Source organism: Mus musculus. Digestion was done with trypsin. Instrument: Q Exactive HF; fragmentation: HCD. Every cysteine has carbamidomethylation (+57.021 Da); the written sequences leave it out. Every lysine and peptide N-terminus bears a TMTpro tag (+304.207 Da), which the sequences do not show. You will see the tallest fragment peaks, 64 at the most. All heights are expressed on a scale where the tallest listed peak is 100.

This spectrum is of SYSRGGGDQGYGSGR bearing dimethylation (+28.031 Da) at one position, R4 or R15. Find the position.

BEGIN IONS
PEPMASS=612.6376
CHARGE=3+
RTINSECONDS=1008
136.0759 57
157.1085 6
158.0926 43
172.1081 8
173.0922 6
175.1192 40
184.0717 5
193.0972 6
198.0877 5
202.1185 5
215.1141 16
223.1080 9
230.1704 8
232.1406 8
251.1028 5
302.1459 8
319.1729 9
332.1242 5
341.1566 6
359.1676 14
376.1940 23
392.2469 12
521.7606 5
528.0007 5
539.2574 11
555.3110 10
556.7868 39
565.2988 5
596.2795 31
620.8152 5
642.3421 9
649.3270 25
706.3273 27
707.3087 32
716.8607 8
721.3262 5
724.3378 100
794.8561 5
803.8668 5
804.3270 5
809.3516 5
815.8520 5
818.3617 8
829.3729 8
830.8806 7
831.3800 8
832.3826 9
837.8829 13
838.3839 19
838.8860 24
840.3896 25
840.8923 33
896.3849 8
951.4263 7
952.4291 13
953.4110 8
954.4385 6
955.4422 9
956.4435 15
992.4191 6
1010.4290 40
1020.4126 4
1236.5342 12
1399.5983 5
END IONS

The ions y1 at 175.1192, y7 at 724.3378 and y11 at 1010.4290 fit R4 and not R15. The modification is placed on R4, which gives SYSR(me2)GGGDQGYGSGR.

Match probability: 90%
Explained peaks: {"136.0759": "imm Y", "157.1085": "y1-H2O", "158.0926": "y1-NH3", "175.1192": "y1", "215.1141": "y2-NH3", "223.1080": "internal YS-CO", "232.1406": "y2", "251.1028": "internal YS", "302.1459": "y3-NH3", "319.1729": "y3", "359.1676": "y4-NH3", "376.1940": "y4", "392.2469": "b1", "539.2574": "y5", "555.3110": "b2", "556.7868": "b8++", "596.2795": "y6", "620.8152": "b9++", "642.3421": "b3", "649.3270": "b10++", "706.3273": "y7-H2O", "707.3087": "y7-NH3", "724.3378": "y7", "896.3849": "y9", "953.4110": "y10", "992.4191": "y11-H2O", "1010.4290": "y11"}